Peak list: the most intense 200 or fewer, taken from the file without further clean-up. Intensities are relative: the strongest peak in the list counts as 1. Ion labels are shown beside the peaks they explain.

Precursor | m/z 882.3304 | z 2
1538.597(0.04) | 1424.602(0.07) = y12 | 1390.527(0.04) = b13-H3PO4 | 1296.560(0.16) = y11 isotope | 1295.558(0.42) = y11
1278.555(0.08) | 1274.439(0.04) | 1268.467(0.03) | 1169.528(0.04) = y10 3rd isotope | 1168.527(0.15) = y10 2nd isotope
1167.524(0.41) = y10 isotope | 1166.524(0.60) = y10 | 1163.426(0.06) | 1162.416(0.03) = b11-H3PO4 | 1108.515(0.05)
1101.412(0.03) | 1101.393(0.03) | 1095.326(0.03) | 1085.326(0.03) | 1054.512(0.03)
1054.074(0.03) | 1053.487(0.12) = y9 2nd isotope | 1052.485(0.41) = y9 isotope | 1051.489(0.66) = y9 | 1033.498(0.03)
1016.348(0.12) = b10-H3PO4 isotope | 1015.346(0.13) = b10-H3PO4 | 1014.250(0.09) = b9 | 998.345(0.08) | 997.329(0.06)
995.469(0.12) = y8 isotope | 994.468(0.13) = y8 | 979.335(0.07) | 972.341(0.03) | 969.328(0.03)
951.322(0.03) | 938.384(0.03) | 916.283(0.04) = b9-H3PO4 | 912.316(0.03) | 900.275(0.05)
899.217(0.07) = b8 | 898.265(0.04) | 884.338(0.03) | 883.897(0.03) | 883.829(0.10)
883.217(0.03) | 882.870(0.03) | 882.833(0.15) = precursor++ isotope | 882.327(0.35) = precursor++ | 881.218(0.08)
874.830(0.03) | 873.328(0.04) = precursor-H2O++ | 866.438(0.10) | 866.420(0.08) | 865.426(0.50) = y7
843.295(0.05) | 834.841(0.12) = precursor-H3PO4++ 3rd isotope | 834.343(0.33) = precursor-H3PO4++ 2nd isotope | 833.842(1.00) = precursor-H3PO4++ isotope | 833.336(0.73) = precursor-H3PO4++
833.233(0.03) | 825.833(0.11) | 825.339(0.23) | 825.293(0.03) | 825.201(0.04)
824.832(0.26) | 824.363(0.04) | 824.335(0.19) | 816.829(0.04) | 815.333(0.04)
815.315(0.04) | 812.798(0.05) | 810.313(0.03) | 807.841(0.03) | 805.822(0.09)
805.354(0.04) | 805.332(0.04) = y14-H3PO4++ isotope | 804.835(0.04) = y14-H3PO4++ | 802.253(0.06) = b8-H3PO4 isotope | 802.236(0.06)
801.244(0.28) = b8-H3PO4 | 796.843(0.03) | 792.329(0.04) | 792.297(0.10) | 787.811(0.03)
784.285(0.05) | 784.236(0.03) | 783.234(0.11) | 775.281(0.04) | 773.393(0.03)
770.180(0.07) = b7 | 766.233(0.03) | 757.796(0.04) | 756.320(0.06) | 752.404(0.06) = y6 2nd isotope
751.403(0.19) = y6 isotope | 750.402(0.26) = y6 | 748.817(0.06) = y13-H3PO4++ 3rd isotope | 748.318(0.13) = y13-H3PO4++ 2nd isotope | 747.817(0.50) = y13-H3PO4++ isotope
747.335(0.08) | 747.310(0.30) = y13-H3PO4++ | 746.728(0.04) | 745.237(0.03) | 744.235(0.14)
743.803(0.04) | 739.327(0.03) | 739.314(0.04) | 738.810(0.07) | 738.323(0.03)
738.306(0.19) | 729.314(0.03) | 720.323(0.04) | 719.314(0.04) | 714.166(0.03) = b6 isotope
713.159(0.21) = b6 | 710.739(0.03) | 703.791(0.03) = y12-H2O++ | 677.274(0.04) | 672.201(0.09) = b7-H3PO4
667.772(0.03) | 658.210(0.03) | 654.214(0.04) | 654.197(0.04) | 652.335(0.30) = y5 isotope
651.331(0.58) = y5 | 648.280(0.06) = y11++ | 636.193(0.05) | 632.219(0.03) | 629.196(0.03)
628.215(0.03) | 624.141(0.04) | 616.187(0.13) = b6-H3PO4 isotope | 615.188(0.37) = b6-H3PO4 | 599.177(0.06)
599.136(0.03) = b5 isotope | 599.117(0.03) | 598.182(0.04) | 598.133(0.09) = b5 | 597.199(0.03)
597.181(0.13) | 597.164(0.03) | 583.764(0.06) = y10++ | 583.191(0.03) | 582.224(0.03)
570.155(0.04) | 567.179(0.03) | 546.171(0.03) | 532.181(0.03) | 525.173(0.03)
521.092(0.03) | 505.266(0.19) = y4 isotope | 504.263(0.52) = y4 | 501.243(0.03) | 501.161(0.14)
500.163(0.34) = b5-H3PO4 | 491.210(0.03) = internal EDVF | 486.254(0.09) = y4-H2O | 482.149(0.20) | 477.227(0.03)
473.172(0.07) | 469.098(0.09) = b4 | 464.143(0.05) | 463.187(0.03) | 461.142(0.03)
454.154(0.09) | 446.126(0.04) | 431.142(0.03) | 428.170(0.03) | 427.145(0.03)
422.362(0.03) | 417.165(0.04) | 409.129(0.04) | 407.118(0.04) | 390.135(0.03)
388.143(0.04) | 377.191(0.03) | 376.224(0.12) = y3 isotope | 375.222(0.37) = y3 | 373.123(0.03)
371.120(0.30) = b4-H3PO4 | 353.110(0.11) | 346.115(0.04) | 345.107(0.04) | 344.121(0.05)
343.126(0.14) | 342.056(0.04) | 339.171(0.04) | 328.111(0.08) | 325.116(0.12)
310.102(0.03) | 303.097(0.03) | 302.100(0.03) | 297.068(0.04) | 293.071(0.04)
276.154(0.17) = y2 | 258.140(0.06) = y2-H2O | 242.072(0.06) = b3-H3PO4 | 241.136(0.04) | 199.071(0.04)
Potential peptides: {"GDS[+79.9663]EEDGEDVFEVEK": 0.99}
Modified residues: phosphorylation on S3
Elemental formula: C69H103N16O36P
Calculated monoisotopic mass: 1762.6459 Da
Intensity explained: 65%
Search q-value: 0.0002
Protein's organism: Homo sapiens
Neutral mass: 1762.646 Da
Residues the ladder does not order: G1-S3, E14-K15

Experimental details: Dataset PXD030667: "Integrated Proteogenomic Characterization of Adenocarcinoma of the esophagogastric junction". Derived from Homo sapiens. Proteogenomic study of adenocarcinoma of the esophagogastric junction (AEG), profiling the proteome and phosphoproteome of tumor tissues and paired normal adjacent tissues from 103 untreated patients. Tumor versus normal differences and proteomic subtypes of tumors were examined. Peptides were generated by digestion with trypsin. Acquisition was done on autoflex.